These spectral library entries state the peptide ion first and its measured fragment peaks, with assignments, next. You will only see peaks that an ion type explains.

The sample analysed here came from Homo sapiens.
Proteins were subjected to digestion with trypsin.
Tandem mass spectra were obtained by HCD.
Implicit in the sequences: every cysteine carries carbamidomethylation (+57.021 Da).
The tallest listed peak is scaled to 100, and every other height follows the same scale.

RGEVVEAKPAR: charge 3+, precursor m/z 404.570
-----
• 169.10 [2] <internal PA>
• 172.11 [5] <y3^2+>
• 175.12 [17] <y1>
• 200.14 [9] <internal AK>
• 227.64 [3] <y4-NH3^2+>
• 236.16 [4] <y4^2+>
• 246.16 [3] <y2>
• 271.16 [2] <b5^2+>
• 271.68 [10] <y5^2+>
• 315.18 [2] <a3>
• 325.20 [4] <y3-H2O>
• 326.18 [7] <y3-NH3>
• 327.19 [9] <y6-H2O^2+>
• 336.20 [2] <y6^2+>
• 343.17 [16] <b3>
• 343.21 [100] <y3>
• 385.73 [2] <y7^2+>
• 398.57 [4] <precursor-H2O^3+>
• 398.90 [4] <precursor-NH3^3+>
• 414.25 [10] <a4>
• 425.22 [2] <b4-NH3>
• 442.24 [49] <b4>
• 471.31 [16] <y4>
• 513.32 [14] <a5>
• 524.29 [2] <b5-NH3>
• 541.31 [33] <b5>
• 542.35 [30] <y5>
• 642.36 [13] <a6>
• 670.36 [52] <b6>
• 713.40 [14] <a7>
• 723.38 [3] <b7-H2O>
• 741.40 [23] <b7>
• 770.46 [3] <y7>
• 869.50 [3] <b8>
-----
Chance of being right: 99%

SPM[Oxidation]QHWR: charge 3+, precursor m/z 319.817
-----
• 110.07 [13] <immonium H>
• 157.10 [20] <a2>
• 159.09 [9] <immonium W>
• 175.12 [49] <y1>
• 245.10 [22] <internal PM[Oxidation]>
• 249.63 [31] <y3^2+>
• 290.81 [49] <y6^3+>
• 305.15 [22] <y4-NH3^2+>
• 313.66 [11] <y4^2+>
• 344.17 [10] <y2-NH3>
• 355.18 [74] <y5-CH4SO^2+>
• 361.20 [100] <y2>
• 387.18 [40] <y5^2+>
• 403.71 [48] <y6-CH4SO^2+>
• 435.71 [28] <y6^2+>
• 481.23 [7] <y3-NH3>
• 498.26 [70] <y3>
• 609.29 [20] <y4-NH3>
• 626.32 [64] <y4>
• 709.35 [57] <y5-CH4SO>
• 773.35 [18] <y5>
-----
Chance of being right: 99%

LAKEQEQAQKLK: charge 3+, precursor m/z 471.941
-----
• 101.07 [16] <immonium Q>
• 102.06 [12] <immonium E>
• 129.10 [99] <y1-H2O>
• 130.09 [14] <y1-NH3>
• 147.11 [31] <y1>
• 157.13 [50] <a2>
• 185.13 [31] <b2>
• 200.14 [14] <internal AK>
• 260.20 [15] <y2>
• 349.71 [5] <y6-NH3^2+>
• 388.29 [8] <y3>
• 434.24 [7] <y11^3+>
• 434.58 [7] <y11^3+ M+1>
• 441.28 [5] <internal AQKL>
• 466.27 [11] <precursor-NH3^3+>
• 516.35 [17] <y4>
• 542.29 [12] <y9-H2O^2+>
• 551.30 [12] <y9^2+>
• 570.32 [6] <b5>
• 577.81 [6] <b10^2+>
• 587.39 [40] <y5>
• 606.83 [17] <y10-NH3^2+>
• 615.35 [68] <y10^2+>
• 641.86 [9] <y11-H2O^2+>
• 642.35 [28] <y11-NH3^2+>
• 650.86 [100] <y11^2+>
• 698.42 [9] <y6-NH3>
• 699.36 [8] <b6>
• 715.44 [14] <y6>
• 844.49 [6] <y7>
• 1101.59 [7] <y9>
-----
Chance of being right: 99%

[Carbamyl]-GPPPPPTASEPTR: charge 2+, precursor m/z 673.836
-----
• 195.11 [10] <internal PP>
• 198.09 [45] <b2>
• 199.11 [2] <internal PT>
• 295.14 [11] <b3>
• 373.22 [7] <y3>
• 429.72 [5] <y8^2+>
• 478.24 [30] <y9^2+>
• 526.77 [68] <y10^2+>
• 575.30 [77] <y11^2+>
• 589.30 [2] <y5>
• 623.82 [87] <y12^2+>
• 660.33 [2] <y6>
• 858.43 [13] <y8>
• 955.48 [37] <y9>
• 1035.51 [2] <y10-NH3>
• 1052.53 [100] <y10>
• 1149.59 [74] <y11>
-----
Chance of being right: 99%

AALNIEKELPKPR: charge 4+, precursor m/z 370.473
-----
• 115.09 [28] <a2>
• 143.08 [13] <b2>
• 157.13 [43] <internal AL-CO>
• 175.12 [9] <y1>
• 185.13 [14] <internal AL>
• 200.14 [30] <internal LN-CO>
• 226.16 [8] <internal PK>
• 228.13 [32] <internal LN>
• 249.16 [13] <y4^2+>
• 272.17 [28] <y2>
• 299.17 [7] <internal ALN>
• 400.27 [7] <y3>
• 408.57 [10] <y10^3+>
• 434.27 [20] <y7^2+>
• 446.27 [20] <y11^3+>
• 446.60 [24] <y11^3+ M+1>
• 469.95 [12] <y12^3+>
• 489.79 [15] <y8-H2O^2+>
• 497.32 [100] <y4>
• 498.80 [28] <y8^2+>
• 500.27 [7] <internal IEKE>
• 555.34 [31] <y9^2+>
• 603.85 [17] <y10-NH3^2+>
• 610.40 [35] <y5>
• 612.36 [57] <y10^2+>
• 739.45 [41] <y6>
• 867.54 [21] <y7>
• 996.58 [19] <y8>
-----
Chance of being right: 99%